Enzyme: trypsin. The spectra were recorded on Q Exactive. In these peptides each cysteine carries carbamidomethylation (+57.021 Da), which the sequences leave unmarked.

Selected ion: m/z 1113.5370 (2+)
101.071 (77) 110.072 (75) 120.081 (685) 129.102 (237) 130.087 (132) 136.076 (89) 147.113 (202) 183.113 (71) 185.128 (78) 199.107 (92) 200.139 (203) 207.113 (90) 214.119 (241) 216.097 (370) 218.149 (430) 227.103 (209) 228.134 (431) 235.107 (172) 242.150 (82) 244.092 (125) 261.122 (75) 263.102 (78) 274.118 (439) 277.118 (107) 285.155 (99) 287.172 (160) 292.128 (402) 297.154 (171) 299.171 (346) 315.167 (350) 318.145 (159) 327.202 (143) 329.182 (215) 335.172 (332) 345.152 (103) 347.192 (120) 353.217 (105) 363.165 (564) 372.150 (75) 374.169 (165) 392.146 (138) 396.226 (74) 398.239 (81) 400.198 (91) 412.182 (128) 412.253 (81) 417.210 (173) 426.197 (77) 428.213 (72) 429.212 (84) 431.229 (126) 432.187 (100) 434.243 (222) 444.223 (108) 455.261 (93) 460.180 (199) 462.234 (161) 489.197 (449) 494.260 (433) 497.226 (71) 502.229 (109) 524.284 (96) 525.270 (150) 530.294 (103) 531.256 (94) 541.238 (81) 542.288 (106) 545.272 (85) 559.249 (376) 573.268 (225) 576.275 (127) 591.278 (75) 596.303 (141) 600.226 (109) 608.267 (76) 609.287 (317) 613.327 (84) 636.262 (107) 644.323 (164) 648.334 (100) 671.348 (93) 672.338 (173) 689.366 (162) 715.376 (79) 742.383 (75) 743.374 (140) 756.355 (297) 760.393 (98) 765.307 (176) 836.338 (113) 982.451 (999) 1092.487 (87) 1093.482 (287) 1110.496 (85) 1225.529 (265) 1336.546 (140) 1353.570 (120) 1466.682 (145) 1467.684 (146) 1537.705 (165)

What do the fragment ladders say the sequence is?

Precursor: m/z 1113.5370; charge: 2+; neutral mass: 2225.059 Da.

Take water plus a proton (19.018) as the start and read the y series from the C-terminus:
y1 147.113: +128.095 = K
y2 218.149: +71.036 = A
y3 347.192: +129.043 = E
y4 494.260: +147.068 = F
y5 609.287: +115.027 = D
y6 756.355: +147.068 = F
y8 982.451: +226.096 = a mass that would fit E + P
y9 1110.496: +128.045 = Q
y10 1225.529: +115.033 = D
y12 1466.682: +241.153 = a mass that would fit L/I + Q
y13 1537.705: +71.023 = A
Whole peptide (MH+) minus the last y ion: 688.36 = a stretch of undetermined residues

The b ions, taken from the N-terminus, build up from a proton (1.007):
b2 235.107: +234.100 = a mass that would fit A + Y, or F + S, or H + P
b3 292.128: +57.021 = G
b4 363.165: +71.037 = A
b5 462.234: +99.069 = V
b6 576.275: +114.041 = N
b7 689.366: +113.091 = L/I
b8 760.393: +71.027 = A

Reading, N- to C-terminus: [234.100 Da]GAVNLA[241.153 Da]DQ[226.096 Da]FDFEAK (unresolved stretches are given as masses). Each L may be isoleucine.

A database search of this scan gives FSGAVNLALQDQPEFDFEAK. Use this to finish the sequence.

FS weighs 234.100, for the gap of 234.100.
LQ weighs 241.143, for the gap of 241.153.
PE weighs 226.095, for the gap of 226.096.
Its calculated mass is 2225.064 Da, and the precursor gives 2225.059.

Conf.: almost certain, 99%
Peak assignments: 147.113 (y1 +K); 218.149 (y2 +A); 347.192 (y3 +E); 494.260 (y4 +F); 609.287 (y5 +D); 756.355 (y6 +F); 982.451 (y8 +PE); 1110.496 (y9 +Q); 1225.529 (y10 +D); 1466.682 (y12 +LQ); 1537.705 (y13 +A); 235.107 (b2 +FS); 292.128 (b3 +G); 363.165 (b4 +A); 462.234 (b5 +V); 576.275 (b6 +N); 689.366 (b7 +L); 760.393 (b8 +A); 129.102 (y1-H2O); 130.087 (y1-NH3); 200.139 (y2-H2O); 329.182 (y3-H2O); 591.278 (y5-H2O); 1092.487 (y9-H2O); 1093.482 (y9-NH3); 274.118 (b3-H2O); 345.152 (b4-H2O); 444.223 (b5-H2O); 559.249 (b6-NH3); 671.348 (b7-H2O); 672.338 (b7-NH3); 742.383 (b8-H2O); 743.374 (b8-NH3); 207.113 (a2); 335.172 (a4); 185.128 (internal LA); 199.107 (internal PE-CO); 214.119 (internal VN); 216.097 (internal SGA); 227.103 (internal PE); 228.134 (internal NL); 242.150 (internal LQ); 244.092 (internal QD); 263.102 (internal FD); 277.118 (internal EF); 285.155 (internal AVN); 299.171 (internal NLA); 315.167 (internal SGAV); 327.202 (internal VNL); 372.150 (internal QDQ); 374.169 (internal PEF); 392.146 (internal EFD); 398.239 (internal AVNL); 412.253 (internal NLAL); 428.213 (internal ALQD); 489.197 (internal PEFD); 502.229 (internal QPEF); 636.262 (internal PEFDF); 765.307 (internal PEFDFE); 101.071 (immonium Q); 120.081 (immonium F); 1467.684 (y12 isotope)